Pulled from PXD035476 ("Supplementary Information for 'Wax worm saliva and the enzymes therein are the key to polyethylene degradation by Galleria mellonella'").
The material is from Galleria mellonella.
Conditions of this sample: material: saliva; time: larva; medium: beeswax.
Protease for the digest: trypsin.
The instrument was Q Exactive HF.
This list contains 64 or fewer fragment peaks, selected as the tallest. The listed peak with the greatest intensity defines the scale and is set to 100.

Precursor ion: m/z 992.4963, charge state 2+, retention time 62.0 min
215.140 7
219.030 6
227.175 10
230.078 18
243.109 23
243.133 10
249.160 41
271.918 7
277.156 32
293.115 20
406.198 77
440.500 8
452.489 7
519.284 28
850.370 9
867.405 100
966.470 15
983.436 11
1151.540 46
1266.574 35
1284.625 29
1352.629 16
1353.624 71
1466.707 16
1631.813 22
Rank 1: IYELLSNGQVPSYMVDR - fairly high, 90%
Modified residues: none; Calculated monoisotopic mass: 1982.9772 Da; Precursor mass error: +0.4 ppm; Cleavages seen: 7 of 16; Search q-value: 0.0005; Source protein: Arylphorin (LOC113516268, Q24995); Position in protein: 589-605; Precursor neutral mass: 1982.978 Da; Order not shown by the fragments: I1-Y2, S6-N7, G8-Q9, P11-R17
Identified fragments:
  867.405 y7
  966.470 y8
  1151.540 y10
  1352.629 y12
  277.156 b2
  406.198 b3
  519.284 b4
  850.370 y7-NH3
  249.160 a2
  215.140 int. EL-CO
  227.175 int. LL
  243.133 int. EL
  293.115 int. YE